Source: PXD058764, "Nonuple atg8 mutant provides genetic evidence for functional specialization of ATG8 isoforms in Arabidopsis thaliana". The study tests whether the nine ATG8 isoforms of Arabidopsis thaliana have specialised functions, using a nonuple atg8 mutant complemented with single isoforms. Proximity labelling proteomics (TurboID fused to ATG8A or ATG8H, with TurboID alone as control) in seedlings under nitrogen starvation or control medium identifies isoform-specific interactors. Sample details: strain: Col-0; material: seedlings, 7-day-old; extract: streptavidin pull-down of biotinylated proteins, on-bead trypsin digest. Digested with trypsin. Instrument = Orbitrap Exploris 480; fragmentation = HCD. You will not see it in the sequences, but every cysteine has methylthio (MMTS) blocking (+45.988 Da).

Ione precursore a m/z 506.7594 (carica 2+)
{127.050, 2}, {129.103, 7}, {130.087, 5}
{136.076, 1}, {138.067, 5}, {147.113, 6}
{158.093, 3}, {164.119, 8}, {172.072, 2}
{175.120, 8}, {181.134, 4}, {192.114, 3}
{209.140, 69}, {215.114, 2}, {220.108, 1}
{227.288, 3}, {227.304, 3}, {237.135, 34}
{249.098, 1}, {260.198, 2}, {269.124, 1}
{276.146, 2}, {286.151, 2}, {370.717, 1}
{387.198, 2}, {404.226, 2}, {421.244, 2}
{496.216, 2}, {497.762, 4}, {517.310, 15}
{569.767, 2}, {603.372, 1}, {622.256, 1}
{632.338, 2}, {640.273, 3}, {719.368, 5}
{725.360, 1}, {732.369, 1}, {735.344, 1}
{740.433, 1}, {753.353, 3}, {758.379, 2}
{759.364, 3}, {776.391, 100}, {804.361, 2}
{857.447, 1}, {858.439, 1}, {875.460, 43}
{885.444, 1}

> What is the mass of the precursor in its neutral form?
Multiplying (m/z − 1.00728) by 2 gives a neutral mass of 1011.504 Da.

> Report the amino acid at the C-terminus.
Arginine, R.

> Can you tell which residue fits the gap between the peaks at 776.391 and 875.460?
Gap: 99.069 | Match: valine (V) | Residue mass: 99.068

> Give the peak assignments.
- y1, 175.120
- y3, 404.226
- y4, 517.310
- y5, 632.338
- y6, 719.368
- y7, 776.391
- y8, 875.460
- b2, 237.135
- b5, 496.216
- y1-NH3, 158.093
- y2-NH3, 286.151
- y3-NH3, 387.198
- y7-H2O, 758.379
- y7-NH3, 759.364
- y8-H2O, 857.447
- y8-NH3, 858.439
- b3-H2O, 276.146
- a2, 209.140
- p-H2O++, 497.762

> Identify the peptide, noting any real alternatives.
HVGSDLTQR (fairly high)

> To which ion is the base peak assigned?
The annotation at m/z 776.391 is y7, which stands for the last 7 residues (GSDLTQR), charge 1+.